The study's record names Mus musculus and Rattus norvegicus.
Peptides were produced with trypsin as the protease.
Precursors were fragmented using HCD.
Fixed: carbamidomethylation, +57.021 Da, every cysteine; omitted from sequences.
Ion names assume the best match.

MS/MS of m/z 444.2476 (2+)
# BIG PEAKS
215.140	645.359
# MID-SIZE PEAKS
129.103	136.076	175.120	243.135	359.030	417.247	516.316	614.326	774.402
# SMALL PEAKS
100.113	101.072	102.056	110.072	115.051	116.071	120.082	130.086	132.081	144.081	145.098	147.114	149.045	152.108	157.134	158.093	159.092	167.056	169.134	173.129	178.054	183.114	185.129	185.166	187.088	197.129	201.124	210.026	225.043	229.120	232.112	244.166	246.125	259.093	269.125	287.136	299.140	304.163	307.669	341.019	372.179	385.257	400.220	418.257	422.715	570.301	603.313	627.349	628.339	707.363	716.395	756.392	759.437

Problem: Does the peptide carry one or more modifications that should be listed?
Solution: No, none.

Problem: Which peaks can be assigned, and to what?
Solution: immonium E 102.056, y1-NH3 158.093, y1 175.120, internal EV-CO 201.124, a2 215.140, internal EV 229.120, b2 243.135, internal EE 259.093, y2-NH3 287.136, y2 304.163, b3 372.179, y3-NH3 400.220, y3 417.247, y4 516.316, y5-H2O 627.349, y5 645.359, y6-H2O 756.392, y6 774.402

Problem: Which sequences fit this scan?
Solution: LEEVLER, probability 98%

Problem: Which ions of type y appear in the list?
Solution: y1, y2, y3, y4, y5 and y6.